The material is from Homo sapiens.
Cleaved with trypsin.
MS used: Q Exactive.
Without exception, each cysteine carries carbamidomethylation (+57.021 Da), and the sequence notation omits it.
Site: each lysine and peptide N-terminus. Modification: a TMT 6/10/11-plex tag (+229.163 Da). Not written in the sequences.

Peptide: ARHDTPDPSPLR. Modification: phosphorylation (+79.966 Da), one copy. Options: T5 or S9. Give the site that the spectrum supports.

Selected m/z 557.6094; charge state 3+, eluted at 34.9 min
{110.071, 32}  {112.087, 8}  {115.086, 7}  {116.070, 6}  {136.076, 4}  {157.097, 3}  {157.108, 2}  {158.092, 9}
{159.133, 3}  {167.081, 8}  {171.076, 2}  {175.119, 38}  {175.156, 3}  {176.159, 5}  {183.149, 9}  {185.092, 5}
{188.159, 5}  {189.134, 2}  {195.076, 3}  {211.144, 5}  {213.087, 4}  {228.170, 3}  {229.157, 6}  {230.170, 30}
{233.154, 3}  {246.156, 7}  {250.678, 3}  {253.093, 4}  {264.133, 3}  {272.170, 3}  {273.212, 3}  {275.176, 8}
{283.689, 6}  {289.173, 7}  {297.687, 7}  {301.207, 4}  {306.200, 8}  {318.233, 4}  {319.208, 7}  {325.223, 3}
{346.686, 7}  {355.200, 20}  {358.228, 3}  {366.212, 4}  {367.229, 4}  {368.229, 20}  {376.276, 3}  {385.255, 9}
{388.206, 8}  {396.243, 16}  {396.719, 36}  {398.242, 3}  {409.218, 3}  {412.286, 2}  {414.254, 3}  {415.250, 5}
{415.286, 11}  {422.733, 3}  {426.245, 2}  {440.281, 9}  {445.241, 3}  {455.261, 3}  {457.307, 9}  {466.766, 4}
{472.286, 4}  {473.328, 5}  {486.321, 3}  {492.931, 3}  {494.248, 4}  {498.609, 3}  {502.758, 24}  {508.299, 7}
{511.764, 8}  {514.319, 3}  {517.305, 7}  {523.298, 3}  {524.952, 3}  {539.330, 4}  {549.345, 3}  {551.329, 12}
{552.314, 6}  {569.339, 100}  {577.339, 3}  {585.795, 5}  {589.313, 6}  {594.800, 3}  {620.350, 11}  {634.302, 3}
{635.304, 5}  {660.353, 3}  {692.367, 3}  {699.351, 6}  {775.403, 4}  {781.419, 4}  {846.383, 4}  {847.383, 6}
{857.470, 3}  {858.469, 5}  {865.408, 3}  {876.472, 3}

The modification is on T5: ARHDT[+79.9663]PDPSPLR. It is T5, and not S9, that fits y4 at 472.286, y5 at 569.339 and y7 at 781.419.

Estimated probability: 0.99
Fragment matches: 175.12 = y1 | 385.26 = y3 | 472.29 = y4 | 569.34 = y5 | 781.42 = y7 | 301.21 = b1 | 457.31 = b2 | 229.16 = b2++ | 297.69 = b3++ | 355.20 = b4++ | 157.11 = y1-H2O | 158.09 = y1-NH3 | 368.23 = y3-NH3 | 455.26 = y4-NH3 | 551.33 = y5-H2O | 552.31 = y5-NH3 | 440.28 = b2-NH3 | 577.34 = b3-NH3 | 289.17 = b3-NH3++ | 692.37 = b4-NH3 | 346.69 = b4-NH3++ | 396.72 = b5-H3PO4++ | 445.24 = b6-H3PO4++ | 502.76 = b7-H3PO4++ | 594.80 = b9-H3PO4++ | 273.21 = a1 | 524.95 = p-H3PO4+++ | 157.10 = int. PS-CO | 167.08 = int. PS-H2O | 183.15 = int. PL-CO | 185.09 = int. PS | 211.14 = int. PL | 213.09 = int. PD | 253.09 = int. HD | 110.07 = Imm-H | 112.09 = Imm-R-NH3 | 230.17 = cleaved tag